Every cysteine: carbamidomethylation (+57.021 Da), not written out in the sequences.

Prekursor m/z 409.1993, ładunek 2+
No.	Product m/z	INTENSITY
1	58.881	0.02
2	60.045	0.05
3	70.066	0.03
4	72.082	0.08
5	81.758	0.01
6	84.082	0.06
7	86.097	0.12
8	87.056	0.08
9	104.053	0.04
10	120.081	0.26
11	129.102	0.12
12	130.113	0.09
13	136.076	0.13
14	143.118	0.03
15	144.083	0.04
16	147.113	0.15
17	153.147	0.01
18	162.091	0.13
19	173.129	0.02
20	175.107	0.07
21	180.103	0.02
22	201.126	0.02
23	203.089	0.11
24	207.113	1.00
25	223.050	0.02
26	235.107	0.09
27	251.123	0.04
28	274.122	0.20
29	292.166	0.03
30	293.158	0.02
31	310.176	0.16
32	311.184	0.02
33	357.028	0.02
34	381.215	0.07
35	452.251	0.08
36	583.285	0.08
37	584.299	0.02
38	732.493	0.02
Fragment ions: 147.113 -> y1 +K; 310.176 -> y2 +Y; 381.215 -> y3 +A; 452.251 -> y4 +A; 583.285 -> y5 +M; 235.107 -> b2 +SF; 129.102 -> y1-H2O; 292.166 -> y2-H2O; 60.045 -> a1; 207.113 -> a2; 274.122 -> internal MAA; 84.082 -> immonium K-NH3; 104.053 -> immonium M; 120.081 -> immonium F; 136.076 -> immonium Y
Hits:
1. SFMAAYK (secure)
Mods: none; Error: +0.0 ppm; Explained intensity: 71%; Bonds covered: 5 of 6; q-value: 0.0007; Taxon: Streptococcus pneumoniae; Observed mass: 816.384 Da

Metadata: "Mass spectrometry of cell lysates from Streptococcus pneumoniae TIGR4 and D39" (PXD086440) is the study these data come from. Organisms in this study: Streptococcus pneumoniae TIGR4 and Streptococcus pneumoniae D39. Experimental condition: strain: TIGR4; genotype: wild type; material: cell lysate; extract: size-exclusion fractions 4-5, >10 kDa, SDS-PAGE band. Enzyme: trypsin. Data were collected on Q Exactive HF.